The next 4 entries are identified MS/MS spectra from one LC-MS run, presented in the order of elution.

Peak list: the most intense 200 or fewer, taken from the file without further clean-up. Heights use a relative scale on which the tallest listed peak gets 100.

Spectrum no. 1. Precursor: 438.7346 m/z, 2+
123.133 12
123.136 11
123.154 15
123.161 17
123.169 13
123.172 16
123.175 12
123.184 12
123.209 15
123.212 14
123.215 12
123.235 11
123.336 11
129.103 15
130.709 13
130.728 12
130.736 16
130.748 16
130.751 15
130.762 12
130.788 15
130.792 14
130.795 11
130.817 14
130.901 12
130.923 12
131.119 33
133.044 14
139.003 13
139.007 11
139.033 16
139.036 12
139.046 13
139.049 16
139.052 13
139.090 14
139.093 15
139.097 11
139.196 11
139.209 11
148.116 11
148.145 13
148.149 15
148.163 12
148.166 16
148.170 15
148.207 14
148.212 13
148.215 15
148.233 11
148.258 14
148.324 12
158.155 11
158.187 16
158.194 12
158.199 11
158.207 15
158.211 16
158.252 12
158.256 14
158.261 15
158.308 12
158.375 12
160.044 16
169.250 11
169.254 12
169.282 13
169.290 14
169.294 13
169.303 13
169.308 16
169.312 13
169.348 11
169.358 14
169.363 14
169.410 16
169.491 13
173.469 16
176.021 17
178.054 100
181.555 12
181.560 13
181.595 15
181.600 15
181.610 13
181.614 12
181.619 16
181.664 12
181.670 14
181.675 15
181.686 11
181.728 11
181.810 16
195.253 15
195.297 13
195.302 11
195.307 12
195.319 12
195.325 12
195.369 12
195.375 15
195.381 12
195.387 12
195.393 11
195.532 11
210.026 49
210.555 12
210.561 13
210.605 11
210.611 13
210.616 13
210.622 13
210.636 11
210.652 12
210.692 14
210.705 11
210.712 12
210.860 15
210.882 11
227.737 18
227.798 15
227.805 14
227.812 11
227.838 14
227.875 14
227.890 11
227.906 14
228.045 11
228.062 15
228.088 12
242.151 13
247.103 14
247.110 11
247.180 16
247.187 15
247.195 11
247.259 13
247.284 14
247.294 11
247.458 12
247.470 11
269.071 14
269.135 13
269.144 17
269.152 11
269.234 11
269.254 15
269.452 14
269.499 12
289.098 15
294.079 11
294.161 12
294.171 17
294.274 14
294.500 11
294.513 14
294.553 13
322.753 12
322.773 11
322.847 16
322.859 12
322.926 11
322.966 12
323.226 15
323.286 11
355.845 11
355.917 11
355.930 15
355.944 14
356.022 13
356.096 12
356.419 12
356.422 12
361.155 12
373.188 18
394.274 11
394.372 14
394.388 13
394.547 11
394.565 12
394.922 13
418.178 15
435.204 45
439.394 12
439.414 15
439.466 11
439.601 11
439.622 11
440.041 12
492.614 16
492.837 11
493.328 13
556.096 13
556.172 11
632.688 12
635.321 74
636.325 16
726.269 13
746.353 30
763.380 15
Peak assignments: y3 (435.204) | y5 (635.321) | y6 (763.380) | b2 (242.151) | y1-H2O (129.103) | y3-NH3 (418.178) | y6-NH3 (746.353) | y6-H2O++ (373.188) | immonium C(cam) (133.044) | y5 isotope (636.325)
What it could be:
- IQSIC[Carbamidomethyl]QK, very likely, 85%
- none of these, long shot, 15%
Modifications: carbamidomethylation on C5

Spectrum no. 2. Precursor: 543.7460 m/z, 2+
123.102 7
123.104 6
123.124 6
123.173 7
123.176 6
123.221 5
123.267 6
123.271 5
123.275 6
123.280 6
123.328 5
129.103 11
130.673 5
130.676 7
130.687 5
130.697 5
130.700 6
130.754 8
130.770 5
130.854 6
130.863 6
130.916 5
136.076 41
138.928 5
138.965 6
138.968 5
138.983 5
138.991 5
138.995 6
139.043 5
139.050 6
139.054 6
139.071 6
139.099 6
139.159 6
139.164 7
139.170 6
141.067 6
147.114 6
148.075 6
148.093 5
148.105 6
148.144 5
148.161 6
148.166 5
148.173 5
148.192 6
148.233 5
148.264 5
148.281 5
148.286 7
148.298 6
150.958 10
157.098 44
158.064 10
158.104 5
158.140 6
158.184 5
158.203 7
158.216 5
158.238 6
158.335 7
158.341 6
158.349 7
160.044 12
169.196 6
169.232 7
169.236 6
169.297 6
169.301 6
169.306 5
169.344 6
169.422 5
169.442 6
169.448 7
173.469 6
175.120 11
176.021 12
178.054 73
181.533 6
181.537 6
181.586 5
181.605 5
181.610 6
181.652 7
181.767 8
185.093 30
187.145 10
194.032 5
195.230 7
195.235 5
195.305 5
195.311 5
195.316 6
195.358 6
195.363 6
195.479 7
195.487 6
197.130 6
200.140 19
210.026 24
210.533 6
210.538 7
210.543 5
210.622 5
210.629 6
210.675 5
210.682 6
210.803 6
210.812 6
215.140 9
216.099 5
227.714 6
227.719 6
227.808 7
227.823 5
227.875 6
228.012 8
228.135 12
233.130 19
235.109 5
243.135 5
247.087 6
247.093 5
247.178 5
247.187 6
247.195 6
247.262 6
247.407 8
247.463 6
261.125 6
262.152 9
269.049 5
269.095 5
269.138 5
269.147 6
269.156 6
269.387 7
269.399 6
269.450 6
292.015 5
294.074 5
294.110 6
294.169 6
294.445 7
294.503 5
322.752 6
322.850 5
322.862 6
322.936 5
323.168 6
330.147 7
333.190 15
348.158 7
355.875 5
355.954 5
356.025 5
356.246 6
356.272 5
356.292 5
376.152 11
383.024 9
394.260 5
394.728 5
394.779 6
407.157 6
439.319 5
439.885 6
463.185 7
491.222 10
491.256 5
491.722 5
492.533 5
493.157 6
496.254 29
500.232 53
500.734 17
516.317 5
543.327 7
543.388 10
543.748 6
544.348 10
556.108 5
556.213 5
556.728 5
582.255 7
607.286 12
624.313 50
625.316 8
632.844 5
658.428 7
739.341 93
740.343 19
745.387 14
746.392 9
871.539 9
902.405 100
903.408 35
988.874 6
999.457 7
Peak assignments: y1 (175.120) | y2 (262.152) | y3 (333.190) | y4 (496.254) | y5 (624.313) | y6 (739.341) | y7 (902.405) | y8 (999.457) | y8++ (500.232) | b2 (185.093) | b3 (348.158) | b4 (463.185) | y5-NH3 (607.286) | b3-H2O (330.147) | a2 (157.098) | parent++ (543.748) | internal-PY-CO (233.130) | internal-YA (235.109) | internal-PY (261.125) | internal-PYD (376.152) | internal-YDQ (407.157) | immonium Y (136.076) | y8++ isotope (500.734) | y5 isotope (625.316) | y6 isotope (740.343) | y7 isotope (903.408)
What it could be:
- SPYDQYASR, near certain, 99%
Modifications: none

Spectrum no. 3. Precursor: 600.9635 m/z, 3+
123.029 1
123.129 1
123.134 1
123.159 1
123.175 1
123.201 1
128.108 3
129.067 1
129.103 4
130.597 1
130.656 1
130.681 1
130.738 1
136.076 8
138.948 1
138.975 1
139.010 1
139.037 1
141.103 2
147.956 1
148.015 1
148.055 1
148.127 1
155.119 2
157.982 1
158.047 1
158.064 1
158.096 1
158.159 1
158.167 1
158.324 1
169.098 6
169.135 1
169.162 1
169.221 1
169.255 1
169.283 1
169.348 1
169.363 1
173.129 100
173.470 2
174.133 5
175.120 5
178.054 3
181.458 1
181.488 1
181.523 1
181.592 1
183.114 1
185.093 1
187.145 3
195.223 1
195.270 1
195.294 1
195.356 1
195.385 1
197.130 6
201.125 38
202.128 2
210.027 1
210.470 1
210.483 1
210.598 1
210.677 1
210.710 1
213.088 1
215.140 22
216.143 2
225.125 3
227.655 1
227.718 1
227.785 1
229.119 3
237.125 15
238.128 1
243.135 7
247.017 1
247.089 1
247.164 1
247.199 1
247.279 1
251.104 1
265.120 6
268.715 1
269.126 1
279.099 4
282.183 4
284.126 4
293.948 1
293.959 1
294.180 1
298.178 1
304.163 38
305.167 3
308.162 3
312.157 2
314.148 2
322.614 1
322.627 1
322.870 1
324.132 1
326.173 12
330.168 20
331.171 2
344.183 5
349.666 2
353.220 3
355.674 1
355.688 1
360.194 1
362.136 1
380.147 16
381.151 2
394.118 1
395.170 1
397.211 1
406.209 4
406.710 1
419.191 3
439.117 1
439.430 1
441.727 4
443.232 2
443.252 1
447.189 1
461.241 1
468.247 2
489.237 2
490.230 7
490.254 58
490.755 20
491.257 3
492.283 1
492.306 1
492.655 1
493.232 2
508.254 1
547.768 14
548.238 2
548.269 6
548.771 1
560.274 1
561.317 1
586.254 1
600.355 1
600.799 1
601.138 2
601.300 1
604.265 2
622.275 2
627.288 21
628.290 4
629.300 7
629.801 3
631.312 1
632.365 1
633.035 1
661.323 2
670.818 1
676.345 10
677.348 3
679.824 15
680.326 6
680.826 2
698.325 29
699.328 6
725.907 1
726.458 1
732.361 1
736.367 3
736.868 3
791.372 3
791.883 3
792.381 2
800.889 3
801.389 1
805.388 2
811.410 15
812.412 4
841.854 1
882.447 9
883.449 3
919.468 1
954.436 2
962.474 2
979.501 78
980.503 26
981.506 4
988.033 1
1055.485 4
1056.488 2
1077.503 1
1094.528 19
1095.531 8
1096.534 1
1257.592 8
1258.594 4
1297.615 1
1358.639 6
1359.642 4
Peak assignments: y1 (175.120) | y2 (304.163) | y3 (419.191) | y4 (490.230) | y5 (627.288) | y5++ (314.148) | y6 (698.325) | y6++ (349.666) | y7 (811.410) | y7++ (406.209) | y8 (882.447) | y8++ (441.727) | y9 (979.501) | y9++ (490.254) | y10 (1094.528) | y10++ (547.768) | y11 (1257.592) | y11++ (629.300) | y12 (1358.639) | y12++ (679.824) | y13++ (736.367) | y14++ (800.889) | b2 (201.125) | b3 (330.168) | b4 (443.252) | y1-NH3 (158.096) | y9-NH3 (962.474) | y10-NH3 (1077.503) | y12-H2O++ (670.818) | b2-H2O (183.114) | b3-H2O (312.157) | a2 (173.129) | internal-PA-CO (141.103) | internal-PA (169.098) | internal-DP-CO (185.093) | internal-IT-CO (187.145) | internal-IT-H2O (197.130) | internal-DP (213.088) | internal-IT (215.140) | internal-EI-H2O (225.125) | internal-VE (229.119) | internal-TY-CO (237.125) | internal-EI (243.135) | internal-YD-CO (251.104) | internal-TY (265.120) | internal-YD (279.099) | internal-PAL (282.183) | internal-DPA (284.126) | internal-HAD (324.132) | internal-EIT-H2O (326.173) | internal-EIT (344.183) | internal-PALA (353.220) | internal-TYD-H2O (362.136) | internal-TYD (380.147) | internal-AHAD (395.170) | internal-DPAL (397.211) | internal-YDPA (447.189) | internal-ITYD (493.232) | internal-PALAHA (561.317) | immonium Y (136.076) | a2 isotope (174.133) | b2 isotope (202.128) | internal-IT isotope (216.143) | internal-TY-CO isotope (238.128) | y2 isotope (305.167) | b3 isotope (331.171) | internal-TYD isotope (381.151) | y7++ isotope (406.710) | y9++ isotope (490.755) | y9++ 2nd isotope (491.257) | y10++ isotope (548.269) | y10++ 2nd isotope (548.771) | y5 isotope (628.290) | y11++ isotope (629.801) | y12++ isotope (680.326) | y12++ 2nd isotope (680.826) | y6 isotope (699.328) | y13++ isotope (736.868) | y14++ isotope (801.389) | y7 isotope (812.412) | y8 isotope (883.449) | y9 isotope (980.503) | y9 2nd isotope (981.506) | y10 isotope (1095.531) | y10 2nd isotope (1096.534) | y11 isotope (1258.594) | y12 isotope (1359.642)
What it could be:
- TVEITYDPALAHADER, near certain, 99%
Modifications: none

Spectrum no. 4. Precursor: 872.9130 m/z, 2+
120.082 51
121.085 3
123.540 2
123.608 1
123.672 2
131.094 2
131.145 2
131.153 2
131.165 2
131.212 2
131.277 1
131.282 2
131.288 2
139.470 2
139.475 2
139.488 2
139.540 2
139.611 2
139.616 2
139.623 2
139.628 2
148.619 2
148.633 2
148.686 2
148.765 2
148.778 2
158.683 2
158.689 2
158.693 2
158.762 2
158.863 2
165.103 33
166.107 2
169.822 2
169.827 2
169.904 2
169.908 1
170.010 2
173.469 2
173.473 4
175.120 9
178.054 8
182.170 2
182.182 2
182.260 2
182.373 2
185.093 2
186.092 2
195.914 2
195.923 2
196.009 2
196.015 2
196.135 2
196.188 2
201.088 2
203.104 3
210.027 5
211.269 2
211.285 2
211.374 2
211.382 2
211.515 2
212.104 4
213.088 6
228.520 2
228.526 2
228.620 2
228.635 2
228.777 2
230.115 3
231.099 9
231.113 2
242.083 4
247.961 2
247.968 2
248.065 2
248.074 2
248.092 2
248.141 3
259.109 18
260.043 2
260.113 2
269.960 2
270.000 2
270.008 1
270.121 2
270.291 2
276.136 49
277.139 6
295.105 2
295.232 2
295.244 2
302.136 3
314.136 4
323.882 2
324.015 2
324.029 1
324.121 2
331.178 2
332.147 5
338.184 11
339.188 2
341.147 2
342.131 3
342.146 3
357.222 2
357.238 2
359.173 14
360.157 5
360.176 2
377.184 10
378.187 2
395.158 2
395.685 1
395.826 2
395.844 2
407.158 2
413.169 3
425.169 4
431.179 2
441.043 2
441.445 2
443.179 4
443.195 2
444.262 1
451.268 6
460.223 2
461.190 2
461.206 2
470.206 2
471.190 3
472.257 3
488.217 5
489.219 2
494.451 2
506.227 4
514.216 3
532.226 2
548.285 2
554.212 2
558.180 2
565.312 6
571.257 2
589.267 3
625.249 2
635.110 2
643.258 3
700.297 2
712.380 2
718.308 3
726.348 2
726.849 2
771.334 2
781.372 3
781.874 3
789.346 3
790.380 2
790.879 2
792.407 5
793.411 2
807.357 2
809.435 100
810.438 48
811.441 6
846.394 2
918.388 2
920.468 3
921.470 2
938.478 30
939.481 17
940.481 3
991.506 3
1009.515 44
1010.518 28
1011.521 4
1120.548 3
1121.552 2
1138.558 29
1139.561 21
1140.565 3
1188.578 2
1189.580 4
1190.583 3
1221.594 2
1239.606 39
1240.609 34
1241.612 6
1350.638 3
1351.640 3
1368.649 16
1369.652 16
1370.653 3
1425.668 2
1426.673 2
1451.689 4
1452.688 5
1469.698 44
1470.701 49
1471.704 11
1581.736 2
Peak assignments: y1 (175.120) | y2 (338.184) | y3 (451.268) | y4 (565.312) | y5 (712.380) | y6 (809.435) | y7 (938.478) | y8 (1009.515) | y9 (1138.558) | y10 (1239.606) | y11 (1368.649) | y12 (1469.698) | b2 (276.136) | b3 (377.184) | b4 (506.227) | b7 (807.357) | y4-NH3 (548.285) | y6-NH3 (792.407) | y7-H2O (920.468) | y8-H2O (991.506) | y9-H2O (1120.548) | y10-H2O (1221.594) | y11-H2O (1350.638) | y12-H2O (1451.689) | y12-H2O++ (726.348) | y13-H2O++ (790.380) | b2-NH3 (259.109) | b3-H2O (359.173) | b3-NH3 (360.157) | b4-H2O (488.217) | b5-H2O (589.267) | b6-H2O (718.308) | b7-H2O (789.346) | b8-H2O (918.388) | a2 (248.141) | internal-EA (201.088) | internal-TE-CO (203.104) | internal-QT-H2O (212.104) | internal-TE-H2O (213.088) | internal-QT (230.115) | internal-TE (231.099) | internal-TEA (302.136) | internal-TET-H2O (314.136) | internal-TET (332.147) | internal-ETEA (431.179) | internal-TETE (461.190) | internal-PFNI (472.257) | immonium F (120.082) | immonium F isotope (121.085) | b2-NH3 isotope (260.113) | b2 isotope (277.139) | y2 isotope (339.188) | b3-H2O isotope (360.176) | b3 isotope (378.187) | b4-H2O isotope (489.219) | y12-H2O++ isotope (726.849) | y13-H2O++ isotope (790.879) | y6-NH3 isotope (793.411) | y6 isotope (810.438) | y6 2nd isotope (811.441) | y7-H2O isotope (921.470) | y7 isotope (939.481) | y7 2nd isotope (940.481) | y8 isotope (1010.518) | y8 2nd isotope (1011.521) | y9-H2O isotope (1121.552) | y9 isotope (1139.561) | y9 2nd isotope (1140.565) | y10 isotope (1240.609) | y10 2nd isotope (1241.612) | y11-H2O isotope (1351.640) | y11 isotope (1369.652) | y11 2nd isotope (1370.653) | y12-H2O isotope (1452.688) | y12 isotope (1470.701) | y12 2nd isotope (1471.704)
What it could be:
- FQTETEAEPFNIYR, near certain, 99%
Modifications: none

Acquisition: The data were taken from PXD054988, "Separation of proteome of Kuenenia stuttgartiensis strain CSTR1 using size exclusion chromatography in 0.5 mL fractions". Species: Candidatus Kuenenia stuttgartensis. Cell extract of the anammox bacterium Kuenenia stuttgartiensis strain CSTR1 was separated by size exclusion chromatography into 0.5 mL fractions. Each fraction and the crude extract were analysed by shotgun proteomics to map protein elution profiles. Sample details: run type: fraction series; strain: CSTR1; material: cell extract; extract: size exclusion fraction F18 (0.5 mL); fraction: F18. The sample was digested using trypsin. Mass spectrometer Orbitrap Fusion, fragmentation HCD.